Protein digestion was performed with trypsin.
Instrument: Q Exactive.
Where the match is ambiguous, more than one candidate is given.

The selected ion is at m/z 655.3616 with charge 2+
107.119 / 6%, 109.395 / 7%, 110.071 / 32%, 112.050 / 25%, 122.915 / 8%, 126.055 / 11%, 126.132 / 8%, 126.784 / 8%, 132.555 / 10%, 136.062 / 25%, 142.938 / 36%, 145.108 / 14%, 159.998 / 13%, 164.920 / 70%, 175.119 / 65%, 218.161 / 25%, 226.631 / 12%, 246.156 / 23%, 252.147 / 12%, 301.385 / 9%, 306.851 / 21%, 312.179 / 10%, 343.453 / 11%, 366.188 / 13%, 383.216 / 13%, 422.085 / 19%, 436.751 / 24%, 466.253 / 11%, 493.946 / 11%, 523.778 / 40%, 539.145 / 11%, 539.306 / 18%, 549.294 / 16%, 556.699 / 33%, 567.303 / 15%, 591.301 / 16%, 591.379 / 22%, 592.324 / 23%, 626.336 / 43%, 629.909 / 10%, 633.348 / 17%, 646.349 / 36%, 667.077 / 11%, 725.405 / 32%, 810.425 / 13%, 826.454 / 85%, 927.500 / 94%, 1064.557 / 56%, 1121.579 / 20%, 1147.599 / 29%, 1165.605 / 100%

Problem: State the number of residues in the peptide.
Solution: It has 11 residues.

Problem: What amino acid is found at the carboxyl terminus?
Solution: R, arginine.

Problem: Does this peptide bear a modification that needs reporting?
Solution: Yes, specifically an iTRAQ 4-plex tag on the N-terminus.

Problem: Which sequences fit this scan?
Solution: (+144.10)-THTTVSGVAHR (probable, 90%)

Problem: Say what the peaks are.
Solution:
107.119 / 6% [unknown], 109.395 / 7% [unknown], 110.071 / 32% [imm H], 112.050 / 25% [unknown], 122.915 / 8% [unknown], 126.055 / 11% [unknown], 126.132 / 8% [unknown], 126.784 / 8% [unknown], 132.555 / 10% [unknown], 136.062 / 25% [unknown], 142.938 / 36% [unknown], 145.108 / 14% [cleaved tag], 159.998 / 13% [unknown], 164.920 / 70% [unknown], 175.119 / 65% [y1], 218.161 / 25% [a1], 226.631 / 12% [unknown], 246.156 / 23% [b1], 252.147 / 12% [unknown], 301.385 / 9% [unknown], 306.851 / 21% [unknown], 312.179 / 10% [y2], 343.453 / 11% [unknown], 366.188 / 13% [y3-NH3], 383.216 / 13% [b2], 422.085 / 19% [unknown], 436.751 / 24% [unknown], 466.253 / 11% [b3-H2O], 493.946 / 11% [unknown], 523.778 / 40% [y10-H2O(2+)], 539.145 / 11% [unknown], 539.306 / 18% [y5], 549.294 / 16% [unknown], 556.699 / 33% [unknown], 567.303 / 15% [b4-H2O], 591.301 / 16% [unknown], 591.379 / 22% [unknown], 592.324 / 23% [unknown], 626.336 / 43% [y6], 629.909 / 10% [unknown], 633.348 / 17% [unknown], 646.349 / 36% [precursor-H2O(2+)], 667.077 / 11% [unknown], 725.405 / 32% [y7], 810.425 / 13% [b7-H2O], 826.454 / 85% [y8], 927.500 / 94% [b8], 1064.557 / 56% [y10], 1121.579 / 20% [unknown], 1147.599 / 29% [unknown], 1165.605 / 100% [unknown]

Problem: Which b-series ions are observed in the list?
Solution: b1, b2 and b8.

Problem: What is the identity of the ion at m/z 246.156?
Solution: m/z 246.156: b1, the first residue (T), charge 1+.

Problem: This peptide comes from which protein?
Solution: Propionyl-CoA carboxylase beta chain, mitochondrial (Pccb, Q99MN9), residues 251 to 261.